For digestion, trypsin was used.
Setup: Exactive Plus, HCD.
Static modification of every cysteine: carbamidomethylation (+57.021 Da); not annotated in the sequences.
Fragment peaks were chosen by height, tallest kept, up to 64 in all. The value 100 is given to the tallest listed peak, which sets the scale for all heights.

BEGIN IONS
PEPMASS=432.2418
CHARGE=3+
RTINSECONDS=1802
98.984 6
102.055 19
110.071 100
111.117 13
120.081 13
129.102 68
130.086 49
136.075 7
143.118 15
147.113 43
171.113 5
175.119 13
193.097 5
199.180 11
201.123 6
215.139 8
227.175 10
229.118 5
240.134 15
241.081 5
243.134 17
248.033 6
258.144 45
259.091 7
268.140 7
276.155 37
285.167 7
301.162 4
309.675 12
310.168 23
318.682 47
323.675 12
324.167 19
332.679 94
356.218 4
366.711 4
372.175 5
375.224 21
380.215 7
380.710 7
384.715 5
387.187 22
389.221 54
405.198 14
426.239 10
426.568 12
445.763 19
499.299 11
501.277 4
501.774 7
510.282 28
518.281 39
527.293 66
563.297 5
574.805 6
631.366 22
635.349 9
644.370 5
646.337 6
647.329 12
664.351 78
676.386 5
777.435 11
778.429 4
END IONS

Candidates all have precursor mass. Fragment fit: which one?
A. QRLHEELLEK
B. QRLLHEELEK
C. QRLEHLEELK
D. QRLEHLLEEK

D, peptide QRLEHLLEEK. The b and y ion matches total 9 for A, 10 for B, 11 for C and 15 for D.

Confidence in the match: 99%
Identified fragments: 102.06: E immonium, 110.07: H immonium, 129.10: y1-H2O, 130.09: y1-NH3, 147.11: y1, 199.18: int LL-CO, 215.14: int LE-CO, 227.18: int LL, 241.08: int EE-H2O, 243.13: int LE, 258.14: y2-H2O, 259.09: int EE, 268.14: b2-NH3, 276.16: y2, 285.17: b2, 323.68: b5-H2O 2+, 324.17: b5-NH3 2+, 332.68: b5 2+, 356.22: int LLE, 372.18: int LEE, 380.22: b6-H2O 2+, 380.71: b6-NH3 2+, 384.72: y6 2+, 387.19: y3-H2O, 389.22: b6 2+, 405.20: y3, 426.24: prec-H2O 3+, 426.57: prec-NH3 3+, 445.76: b7 2+, 499.30: a4, 501.28: b8-H2O 2+, 501.77: b8-NH3 2+, 510.28: b8 2+, 518.28: y4, 527.29: b4, 574.81: b9 2+, 631.37: y5, 646.34: b5-H2O, 647.33: b5-NH3, 664.35: b5, 777.44: b6